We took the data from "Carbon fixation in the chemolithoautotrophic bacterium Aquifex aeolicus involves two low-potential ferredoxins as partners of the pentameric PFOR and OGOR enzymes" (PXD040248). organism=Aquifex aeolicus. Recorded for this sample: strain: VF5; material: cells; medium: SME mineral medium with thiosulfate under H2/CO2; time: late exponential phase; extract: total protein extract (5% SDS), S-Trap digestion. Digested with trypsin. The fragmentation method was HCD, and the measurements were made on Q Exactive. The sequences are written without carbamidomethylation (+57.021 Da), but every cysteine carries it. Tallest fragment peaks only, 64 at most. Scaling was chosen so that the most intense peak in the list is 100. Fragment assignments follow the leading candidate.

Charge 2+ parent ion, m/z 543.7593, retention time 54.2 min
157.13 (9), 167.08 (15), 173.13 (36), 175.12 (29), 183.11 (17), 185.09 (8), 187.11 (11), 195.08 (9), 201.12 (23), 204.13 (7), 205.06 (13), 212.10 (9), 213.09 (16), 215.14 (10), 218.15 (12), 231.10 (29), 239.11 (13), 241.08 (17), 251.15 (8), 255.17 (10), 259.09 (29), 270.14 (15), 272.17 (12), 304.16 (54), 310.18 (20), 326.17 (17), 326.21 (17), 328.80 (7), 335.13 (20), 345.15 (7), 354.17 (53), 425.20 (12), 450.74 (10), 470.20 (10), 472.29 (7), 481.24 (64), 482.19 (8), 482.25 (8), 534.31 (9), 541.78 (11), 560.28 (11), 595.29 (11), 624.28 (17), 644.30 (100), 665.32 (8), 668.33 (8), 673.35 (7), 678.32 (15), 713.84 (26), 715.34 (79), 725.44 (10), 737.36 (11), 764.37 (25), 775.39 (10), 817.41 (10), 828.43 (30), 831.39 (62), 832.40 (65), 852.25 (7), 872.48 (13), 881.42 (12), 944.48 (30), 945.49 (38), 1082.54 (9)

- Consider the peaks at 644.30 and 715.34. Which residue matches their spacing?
  Gap 71.04: alanine (A), residue mass 71.04.

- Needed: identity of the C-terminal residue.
  Lysine, K.

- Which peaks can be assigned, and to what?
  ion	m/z
y2	310.18
y4	481.24
y5	644.30
y6	715.34
y7	828.43
b2	259.09
b2-H2O	241.08
b3-H2O	354.17
b4-H2O	425.20
a2	231.10
internal YGN	335.13

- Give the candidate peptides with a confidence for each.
  EELAYGNYK
Probability correct: 99%